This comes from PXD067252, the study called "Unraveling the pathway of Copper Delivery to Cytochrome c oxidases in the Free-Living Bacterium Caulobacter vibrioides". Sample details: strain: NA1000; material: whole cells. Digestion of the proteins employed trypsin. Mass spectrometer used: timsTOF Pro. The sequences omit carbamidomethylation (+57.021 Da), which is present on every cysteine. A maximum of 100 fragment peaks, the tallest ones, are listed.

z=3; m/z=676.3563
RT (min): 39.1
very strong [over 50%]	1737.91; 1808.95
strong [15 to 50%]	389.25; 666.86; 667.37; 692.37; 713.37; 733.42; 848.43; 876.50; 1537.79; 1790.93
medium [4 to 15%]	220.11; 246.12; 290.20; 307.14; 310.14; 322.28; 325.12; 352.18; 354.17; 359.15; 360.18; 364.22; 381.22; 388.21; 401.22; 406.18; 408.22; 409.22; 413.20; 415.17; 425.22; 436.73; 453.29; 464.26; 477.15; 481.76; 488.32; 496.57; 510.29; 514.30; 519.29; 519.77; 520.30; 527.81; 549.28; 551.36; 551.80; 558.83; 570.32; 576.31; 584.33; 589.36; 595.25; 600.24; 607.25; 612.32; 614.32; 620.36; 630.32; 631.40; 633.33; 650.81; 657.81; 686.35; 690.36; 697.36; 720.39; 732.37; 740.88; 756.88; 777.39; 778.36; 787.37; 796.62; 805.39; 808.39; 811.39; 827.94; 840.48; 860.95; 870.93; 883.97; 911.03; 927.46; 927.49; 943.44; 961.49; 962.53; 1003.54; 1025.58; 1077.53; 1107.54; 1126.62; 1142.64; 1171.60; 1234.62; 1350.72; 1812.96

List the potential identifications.
AFASLGPHGVEIDGSTVTLR, probability 99%

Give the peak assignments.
{"y3": 389.25, "y4": 488.32, "y5": 589.36, "y7": 733.42, "y8": 848.43, "y13++": 692.37, "y14++": 740.88, "y15": 1537.79, "y17": 1737.91, "y18": 1808.95, "y14-NH3++": 732.37, "y17-NH3++": 860.95, "y18-H2O": 1790.93, "int PHGVEI": 633.33}